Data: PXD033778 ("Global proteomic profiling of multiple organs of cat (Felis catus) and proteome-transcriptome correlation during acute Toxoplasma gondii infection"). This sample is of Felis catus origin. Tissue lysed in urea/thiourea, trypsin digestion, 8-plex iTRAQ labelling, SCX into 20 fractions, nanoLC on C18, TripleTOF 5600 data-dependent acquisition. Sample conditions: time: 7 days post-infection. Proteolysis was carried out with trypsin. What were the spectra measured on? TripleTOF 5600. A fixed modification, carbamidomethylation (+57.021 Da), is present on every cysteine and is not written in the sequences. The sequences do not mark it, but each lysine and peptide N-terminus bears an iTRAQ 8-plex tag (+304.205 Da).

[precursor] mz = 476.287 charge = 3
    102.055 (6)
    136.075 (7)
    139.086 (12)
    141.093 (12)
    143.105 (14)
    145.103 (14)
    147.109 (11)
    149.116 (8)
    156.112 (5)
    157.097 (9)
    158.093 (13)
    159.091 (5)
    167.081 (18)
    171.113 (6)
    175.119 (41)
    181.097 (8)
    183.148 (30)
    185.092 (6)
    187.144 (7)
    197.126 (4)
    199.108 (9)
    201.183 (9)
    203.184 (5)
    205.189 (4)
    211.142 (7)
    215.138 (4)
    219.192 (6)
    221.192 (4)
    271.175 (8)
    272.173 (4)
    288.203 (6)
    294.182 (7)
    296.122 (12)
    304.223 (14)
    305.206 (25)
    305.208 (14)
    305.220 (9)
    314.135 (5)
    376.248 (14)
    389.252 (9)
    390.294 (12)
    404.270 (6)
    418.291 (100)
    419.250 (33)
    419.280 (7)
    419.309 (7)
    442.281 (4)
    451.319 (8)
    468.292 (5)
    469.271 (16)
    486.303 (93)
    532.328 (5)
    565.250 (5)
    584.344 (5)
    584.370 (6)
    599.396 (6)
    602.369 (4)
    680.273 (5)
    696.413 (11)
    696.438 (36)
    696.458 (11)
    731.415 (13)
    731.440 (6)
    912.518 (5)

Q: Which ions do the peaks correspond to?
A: 418.291 = b1 | 486.303 = y4 | 175.119 = y1 | 696.438 = y6 | 167.081 = int PS-H2O | 469.271 = y4-NH3 | 731.415 = b4 | 158.093 = y1-NH3 | 296.122 = int PSE-H2O | 390.294 = a1 | 389.252 = y3 | 157.097 = int PS-CO | 199.108 = int PT | 181.097 = int PT-H2O | 271.175 = y2-NH3 | 187.144 = int TL-CO | 584.370 = b3-H2O | 171.113 = int PT-CO | 185.092 = int PS | 288.203 = y2 | 102.055 = immonium E | 599.396 = y5 | 912.518 = y8 | 314.135 = int PSE | 468.292 = y4-H2O | 215.138 = int TL | 197.126 = int TL-H2O

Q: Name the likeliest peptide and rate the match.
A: LPSEPIPTLR (secure, 99%)

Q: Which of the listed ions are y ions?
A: y1, y2, y3, y4, y5, y6 and y8.